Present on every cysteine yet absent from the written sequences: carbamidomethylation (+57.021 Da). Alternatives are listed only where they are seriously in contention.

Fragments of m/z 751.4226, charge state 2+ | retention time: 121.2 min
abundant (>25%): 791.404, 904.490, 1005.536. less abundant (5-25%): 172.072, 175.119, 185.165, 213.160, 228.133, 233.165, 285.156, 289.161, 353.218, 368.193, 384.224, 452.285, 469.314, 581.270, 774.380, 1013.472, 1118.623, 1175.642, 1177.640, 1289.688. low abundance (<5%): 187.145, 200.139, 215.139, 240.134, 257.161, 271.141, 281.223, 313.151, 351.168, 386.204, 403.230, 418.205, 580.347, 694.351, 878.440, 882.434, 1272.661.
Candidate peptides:
1. VLNGITLPIYENR - 0.99
Modified residues: none
Molecular formula: C68H112N18O20
Monoisotopic mass: 1500.8300 Da
Share of listed intensity explained: 84%
Cleavages seen: 11 of 12
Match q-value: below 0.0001
Protein's organism: Bdellovibrio bacteriovorus
Observed mass: 1500.831 Da
Peak identities:
ion	m/z
y6	791.404
y8	1005.536
y7	904.490
a2	185.165
y11	1289.688
internal LNG	285.156
y10	1175.642
b4	384.224
b2	213.160
y2	289.161
y9	1118.623
internal NG	172.072
y1	175.119
y6-NH3	774.380
y4	581.270
internal LN	228.133
b6-H2O	580.347
internal IT-CO	187.145
internal LN-CO	200.139
internal IT	215.139
y3	418.205
internal NGIT	386.204
y5	694.351
y11-NH3	1272.661

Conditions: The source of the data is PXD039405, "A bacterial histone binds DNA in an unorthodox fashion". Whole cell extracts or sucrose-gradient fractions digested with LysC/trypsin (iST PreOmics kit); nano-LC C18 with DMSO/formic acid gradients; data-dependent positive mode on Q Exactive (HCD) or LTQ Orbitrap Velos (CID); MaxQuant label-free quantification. Recorded for this sample: organism: Bdellovibrio bacteriovorus; material: cells; extract: whole cell extract; method: Q Exactive, HCD, 120 min gradient. Proteins were proteolysed with trypsin. Fragmentation used: HCD.